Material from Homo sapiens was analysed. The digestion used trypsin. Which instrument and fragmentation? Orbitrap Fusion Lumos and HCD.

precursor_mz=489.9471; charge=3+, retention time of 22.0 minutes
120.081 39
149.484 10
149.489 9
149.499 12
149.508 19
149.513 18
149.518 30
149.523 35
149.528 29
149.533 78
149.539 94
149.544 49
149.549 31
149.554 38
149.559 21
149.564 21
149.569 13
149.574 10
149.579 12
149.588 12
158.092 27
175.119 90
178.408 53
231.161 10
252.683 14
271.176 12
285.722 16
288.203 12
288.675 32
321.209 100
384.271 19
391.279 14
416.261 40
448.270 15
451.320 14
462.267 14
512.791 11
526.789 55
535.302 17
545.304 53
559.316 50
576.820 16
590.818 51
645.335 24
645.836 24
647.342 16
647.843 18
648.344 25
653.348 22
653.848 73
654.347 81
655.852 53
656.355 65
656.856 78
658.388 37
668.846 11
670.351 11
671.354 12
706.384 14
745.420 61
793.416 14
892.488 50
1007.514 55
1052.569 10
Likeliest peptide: [+304.2071]-RDFSLEQLR
Posterior probability: 99%
Other candidates: nothing close
Modifications: a TMTpro tag on the N-terminus; Elemental formula: C58[13C]7H107N17[15N]2O19; Theoretical neutral mass: 1466.8166 Da; Intensity explained: 35%; Bond coverage: 8 of 8; Protein match: Membrane-associated progesterone receptor component 2 (PGRMC2, O15173); Protein positions: 101-109; Protein's organism: Homo sapiens; Neutral mass: 1466.819 Da
Assignments:
175.119  y1
288.203  y2
416.261  y3
545.304  y4
658.388  y5
745.420  y6
892.488  y7
1007.514  y8
231.161  b1^2+
288.675  b2^2+
462.267  b5^2+
1052.569  b6
526.789  b6^2+
590.818  b7^2+
158.092  y1-NH3
271.176  y2-NH3
559.316  b2-NH3
706.384  b3-NH3
793.416  b4-NH3
120.081  imm(F)